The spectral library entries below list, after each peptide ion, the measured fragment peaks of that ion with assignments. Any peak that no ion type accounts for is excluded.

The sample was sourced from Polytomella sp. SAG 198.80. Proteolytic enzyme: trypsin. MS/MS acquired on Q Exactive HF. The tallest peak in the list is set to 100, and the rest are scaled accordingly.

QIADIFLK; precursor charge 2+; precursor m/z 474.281
120.08 13 imm. F
147.11 15 y(1)
214.15 15 a(2)
233.16 12 internal IF-CO
260.20 24 y(2)
261.16 9 internal IF
300.15 26 internal IAD
376.18 13 internal DIF
407.26 37 y(3)
410.20 70 b(4)-H2O
447.22 26 internal ADIF
465.27 12 precursor-H2O^2
520.35 42 y(4)
523.28 61 b(5)-H2O
618.35 39 y(5)-NH3
635.37 41 y(5)
670.35 57 b(6)-H2O
706.41 100 y(6)
Estimated probability: 0.99